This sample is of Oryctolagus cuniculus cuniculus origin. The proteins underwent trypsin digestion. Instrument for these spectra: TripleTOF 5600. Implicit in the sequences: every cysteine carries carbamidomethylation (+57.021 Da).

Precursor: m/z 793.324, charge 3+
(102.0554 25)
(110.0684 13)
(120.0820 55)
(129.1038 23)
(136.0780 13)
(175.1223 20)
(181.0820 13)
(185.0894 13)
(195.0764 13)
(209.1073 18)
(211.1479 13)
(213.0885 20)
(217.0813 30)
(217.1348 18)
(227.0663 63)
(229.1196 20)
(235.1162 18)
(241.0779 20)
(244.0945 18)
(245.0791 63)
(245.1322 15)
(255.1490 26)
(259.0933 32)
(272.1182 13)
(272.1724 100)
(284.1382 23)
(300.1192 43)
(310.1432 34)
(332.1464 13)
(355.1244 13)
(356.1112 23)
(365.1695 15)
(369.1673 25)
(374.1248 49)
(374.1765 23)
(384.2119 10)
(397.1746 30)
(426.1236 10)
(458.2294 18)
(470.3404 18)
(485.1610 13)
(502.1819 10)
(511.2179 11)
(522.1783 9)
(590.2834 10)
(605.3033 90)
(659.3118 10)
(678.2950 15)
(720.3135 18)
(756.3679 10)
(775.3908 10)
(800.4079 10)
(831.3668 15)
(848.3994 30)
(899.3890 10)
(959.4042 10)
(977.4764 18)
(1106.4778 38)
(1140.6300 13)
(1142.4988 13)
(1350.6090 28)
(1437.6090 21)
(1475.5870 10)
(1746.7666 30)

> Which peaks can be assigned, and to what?
102.0554	a1
120.0820	Imm-F
175.1223	y1
213.0885	int PD
217.0813	a2
227.0663	b2-H2O
244.0945	int QD
245.0791	b2
255.1490	y2-NH3
259.0933	int EE
272.1724	y2
300.1192	int PDS
310.1432	int PPD
356.1112	b3-H2O
374.1248	b3
397.1746	int PPDS
458.2294	y4
485.1610	b4-H2O
502.1819	int EEQD
605.3033	y5
831.3668	y7-NH3
848.3994	y7
959.4042	y8-H2O
1106.4778	y9
1350.6090	y11
1437.6090	y12
1746.7666	y15

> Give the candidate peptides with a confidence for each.
(+42.01)-SDEEEPPDSPFEEQDFGEPR - 99%

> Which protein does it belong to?
Choline transporter-like protein (SLC44A5, A0A5F9D066), residues 2 to 21.

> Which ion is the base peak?
That's y2 at m/z 272.1724, in other words the last 2 residues (PR), charge 1+.